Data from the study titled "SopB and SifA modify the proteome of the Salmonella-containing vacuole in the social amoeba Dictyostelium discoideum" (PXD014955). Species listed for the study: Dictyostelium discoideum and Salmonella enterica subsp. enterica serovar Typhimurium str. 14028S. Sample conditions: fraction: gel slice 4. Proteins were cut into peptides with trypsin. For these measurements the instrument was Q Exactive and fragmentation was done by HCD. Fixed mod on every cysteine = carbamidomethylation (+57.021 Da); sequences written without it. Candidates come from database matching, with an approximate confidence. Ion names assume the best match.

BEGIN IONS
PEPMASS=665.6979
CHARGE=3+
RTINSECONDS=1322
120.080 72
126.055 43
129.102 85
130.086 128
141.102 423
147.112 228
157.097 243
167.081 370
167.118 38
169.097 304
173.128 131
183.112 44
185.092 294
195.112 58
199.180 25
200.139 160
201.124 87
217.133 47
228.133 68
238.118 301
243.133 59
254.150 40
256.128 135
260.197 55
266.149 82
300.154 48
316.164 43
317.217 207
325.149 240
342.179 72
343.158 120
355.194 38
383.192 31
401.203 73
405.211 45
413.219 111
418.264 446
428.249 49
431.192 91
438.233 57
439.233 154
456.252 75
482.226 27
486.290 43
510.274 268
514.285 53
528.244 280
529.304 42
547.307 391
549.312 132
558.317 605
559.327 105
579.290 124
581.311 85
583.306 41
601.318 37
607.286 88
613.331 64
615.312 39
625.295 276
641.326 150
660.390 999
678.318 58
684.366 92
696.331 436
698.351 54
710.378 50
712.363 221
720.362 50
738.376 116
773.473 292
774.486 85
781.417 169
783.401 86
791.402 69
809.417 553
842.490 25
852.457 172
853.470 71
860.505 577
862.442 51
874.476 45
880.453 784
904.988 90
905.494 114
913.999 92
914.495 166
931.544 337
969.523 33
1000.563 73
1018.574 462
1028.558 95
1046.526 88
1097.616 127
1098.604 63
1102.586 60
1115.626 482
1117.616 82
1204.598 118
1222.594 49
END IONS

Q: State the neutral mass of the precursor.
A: Mass (neutral) 1994.072 Da, computed as (m/z − 1.00728) × 3.

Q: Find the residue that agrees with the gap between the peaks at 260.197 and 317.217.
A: The spacing comes out at 57.020. That corresponds to glycine (G), residue mass 57.021.

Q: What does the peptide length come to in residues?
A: It contains 20 residues.

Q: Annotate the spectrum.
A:
147.112 → y1
260.197 → y2
317.217 → y3
418.264 → y4
547.307 → y5
660.390 → y6
773.473 → y7
860.505 → y8
931.544 → y9
1018.574 → y10
1115.626 → y11
558.317 → y11²⁺
913.999 → y18²⁺
169.097 → b2
266.149 → b3
510.274 → b5
581.311 → b6
696.331 → b7
809.417 → b8
880.453 → b9
129.102 → y1-H2O
130.086 → y1-NH3
201.124 → y4-NH3²⁺
842.490 → y8-H2O
1000.563 → y10-H2O
1097.616 → y11-H2O
1098.604 → y11-NH3
549.312 → y11-H2O²⁺
904.988 → y18-H2O²⁺
678.318 → b7-H2O
791.402 → b8-H2O
862.442 → b9-H2O
1046.526 → b11-H2O
1204.598 → b13-H2O
141.102 → a2
781.417 → a8
852.457 → a9
157.097 → internal PS-CO
167.081 → internal PS-H2O
167.118 → internal PP-CO
185.092 → internal PS
195.112 → internal PP
238.118 → internal APS-H2O
243.133 → internal LE
256.128 → internal APS
300.154 → internal ADL
316.164 → internal PFA
342.179 → internal PPF
343.158 → internal PSAS
401.203 → internal LETG
413.219 → internal PPFA
431.192 → internal PFAD
439.233 → internal PPPF
528.244 → internal PPFAD
615.312 → internal PFADLA
625.295 → internal PPPFAD
641.326 → internal PPFADL
120.080 → F immonium
905.494 → y18-H2O²⁺+i
914.495 → y18²⁺+i

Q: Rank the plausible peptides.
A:
  APPPFADLAPSASILETGIK (confident, 99%)

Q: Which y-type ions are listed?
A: y1, y2, y3, y4, y5, y6, y7, y8, y9, y10, y11 and y18.

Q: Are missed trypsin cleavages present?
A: No missed sites.

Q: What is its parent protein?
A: ATP synthase F(1) complex catalytic subunit beta, mitochondrial (atp5f1b, Q55CS9, Dictyostelium discoideum), residues 219 to 238.

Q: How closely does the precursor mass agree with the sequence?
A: The calculated m/z comes out at 665.6981, for an error of -0.3 ppm.